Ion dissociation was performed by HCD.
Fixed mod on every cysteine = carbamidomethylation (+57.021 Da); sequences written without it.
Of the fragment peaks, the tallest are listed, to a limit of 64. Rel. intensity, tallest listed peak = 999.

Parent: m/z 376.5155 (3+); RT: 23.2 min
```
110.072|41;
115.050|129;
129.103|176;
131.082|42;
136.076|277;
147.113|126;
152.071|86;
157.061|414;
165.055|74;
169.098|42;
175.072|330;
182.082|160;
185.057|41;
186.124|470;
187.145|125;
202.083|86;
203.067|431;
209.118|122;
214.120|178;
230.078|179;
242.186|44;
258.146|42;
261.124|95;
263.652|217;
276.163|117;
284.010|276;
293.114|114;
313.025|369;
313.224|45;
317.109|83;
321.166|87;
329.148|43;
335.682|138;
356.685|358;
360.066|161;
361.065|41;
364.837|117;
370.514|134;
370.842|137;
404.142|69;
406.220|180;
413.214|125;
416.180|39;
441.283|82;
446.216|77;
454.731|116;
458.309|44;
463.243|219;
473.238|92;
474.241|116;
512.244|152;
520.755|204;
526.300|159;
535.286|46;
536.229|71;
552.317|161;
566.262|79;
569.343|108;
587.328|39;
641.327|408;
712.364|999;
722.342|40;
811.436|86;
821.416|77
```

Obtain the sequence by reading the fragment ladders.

With m/z 376.5155 and charge 3+, the precursor has a neutral mass of 1126.525 Da.

The y ladder begins at 19.018 (water plus a proton) and is read from the C-terminus:
y1 147.113: +128.095 = K
y3 413.214: +266.101 = maybe E + H; order not shown
y4 526.300: +113.086 = L/I
y5 641.327: +115.027 = D
y6 712.364: +71.037 = A
y7 811.436: +99.072 = V
Step from the last y ion to MH+: 316.10 = a gap of unknown composition

Stepping through the b ions from the N-terminus, beginning from a proton (1.007):
b2 203.067: +202.060 = maybe A + M, or D + S; order not shown
b3 317.109: +114.042 = N
b4 416.180: +99.071 = V

So far the sequence reads [gap 202.060]NVADL[gap 266.101]K, with masses in place of the unread parts. L = Leu or Ile.

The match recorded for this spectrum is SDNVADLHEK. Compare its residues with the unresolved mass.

Gap 202.060 -> SD (202.059)
Gap 266.101 -> HE (266.102)
The peptide's calculated mass is 1126.525 Da.

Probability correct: 99%
Ion assignments: 110.072 (imm(H)), 129.103 (y1-H2O), 147.113 (y1), 175.072 (a2), 185.057 (b2-H2O), 186.124 (int. NV-CO), 202.083 (int. DN-CO), 203.067 (b2), 214.120 (int. NV), 230.078 (int. DN), 258.146 (y2-H2O), 263.652 (y4++), 317.109 (b3), 321.166 (y5++), 329.148 (int. DNV), 356.685 (y6++), 370.514 (p-H2O+++), 370.842 (p-NH3+++), 406.220 (y7++), 413.214 (y3), 416.180 (b4), 454.731 (y8-NH3++), 463.243 (y8++), 512.244 (y9-NH3++), 520.755 (y9++), 526.300 (y4), 641.327 (y5), 712.364 (y6), 811.436 (y7)